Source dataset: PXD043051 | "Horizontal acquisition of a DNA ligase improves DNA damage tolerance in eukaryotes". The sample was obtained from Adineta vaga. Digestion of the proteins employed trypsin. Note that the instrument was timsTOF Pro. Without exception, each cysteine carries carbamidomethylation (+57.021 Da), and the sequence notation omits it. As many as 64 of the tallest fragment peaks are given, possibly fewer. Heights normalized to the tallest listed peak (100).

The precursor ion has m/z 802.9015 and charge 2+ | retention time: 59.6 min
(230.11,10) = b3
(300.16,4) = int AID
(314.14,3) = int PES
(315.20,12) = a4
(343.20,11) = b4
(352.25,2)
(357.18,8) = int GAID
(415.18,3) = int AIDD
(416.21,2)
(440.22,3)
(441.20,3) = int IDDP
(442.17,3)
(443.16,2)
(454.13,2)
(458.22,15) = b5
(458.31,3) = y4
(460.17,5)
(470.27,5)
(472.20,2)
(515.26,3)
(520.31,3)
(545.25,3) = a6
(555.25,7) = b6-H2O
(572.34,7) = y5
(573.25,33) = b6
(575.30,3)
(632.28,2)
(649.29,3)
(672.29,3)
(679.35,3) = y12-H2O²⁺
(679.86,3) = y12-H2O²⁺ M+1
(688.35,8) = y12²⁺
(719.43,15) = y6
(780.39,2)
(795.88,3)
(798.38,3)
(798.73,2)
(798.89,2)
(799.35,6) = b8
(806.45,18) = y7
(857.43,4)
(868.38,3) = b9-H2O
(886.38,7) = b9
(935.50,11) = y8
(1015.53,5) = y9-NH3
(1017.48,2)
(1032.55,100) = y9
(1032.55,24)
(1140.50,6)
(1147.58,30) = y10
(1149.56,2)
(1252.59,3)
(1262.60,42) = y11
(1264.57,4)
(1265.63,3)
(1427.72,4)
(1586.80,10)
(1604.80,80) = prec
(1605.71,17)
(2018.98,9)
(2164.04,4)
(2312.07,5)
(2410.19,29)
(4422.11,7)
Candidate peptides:
* TGAIDDPESFNAIVR | 99%
Molecular formula: C69H109N19O25 | Theoretical neutral mass: 1603.7842 Da | Intensity explained: 70% | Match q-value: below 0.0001 | Observed mass: 1603.788 Da | Stretches of unproven order: T1-A3, A12-R15